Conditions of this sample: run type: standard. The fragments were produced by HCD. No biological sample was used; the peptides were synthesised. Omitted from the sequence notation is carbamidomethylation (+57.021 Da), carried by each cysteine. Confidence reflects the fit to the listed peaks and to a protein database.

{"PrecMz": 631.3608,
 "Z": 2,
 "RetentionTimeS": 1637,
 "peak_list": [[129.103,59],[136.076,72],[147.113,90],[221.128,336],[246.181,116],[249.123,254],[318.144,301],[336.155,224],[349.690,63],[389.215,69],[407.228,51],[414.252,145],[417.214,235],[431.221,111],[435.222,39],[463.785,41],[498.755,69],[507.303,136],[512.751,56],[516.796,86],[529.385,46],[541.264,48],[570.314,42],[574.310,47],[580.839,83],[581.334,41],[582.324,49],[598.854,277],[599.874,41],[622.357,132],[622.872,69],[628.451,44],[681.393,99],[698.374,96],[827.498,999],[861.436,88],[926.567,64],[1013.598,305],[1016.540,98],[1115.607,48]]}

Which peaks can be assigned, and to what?
129.103 -> y1-H2O; 147.113 -> y1; 221.128 -> a2; 246.181 -> y2; 249.123 -> b2; 318.144 -> b3-H2O; 336.155 -> b3; 407.228 -> a4; 414.252 -> y7^2+; 417.214 -> b4-H2O; 435.222 -> b4; 463.785 -> y8^2+; 507.303 -> y9^2+; 580.839 -> y10^2+; 582.324 -> internal-PVKQE; 622.357 -> prec-H2O^2+; 681.393 -> internal-PVKQEV; 827.498 -> y7; 926.567 -> y8; 1013.598 -> y9; 1016.540 -> b9; 1115.607 -> b10

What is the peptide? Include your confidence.
TFSVPVKQEVK
How sure: 0.99

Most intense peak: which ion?
The signal at m/z 827.498 is annotated y7: the last 7 residues (PVKQEVK), charge 1+.

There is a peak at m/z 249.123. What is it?
The ion b2 gives the peak at m/z 249.123; it corresponds to the first 2 residues (TF), charge 1+.

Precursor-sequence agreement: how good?
Since the calculated m/z is 631.3612, the error works out to -0.6 ppm.

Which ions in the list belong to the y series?
y1, y2, y7, y8, y9 and y10.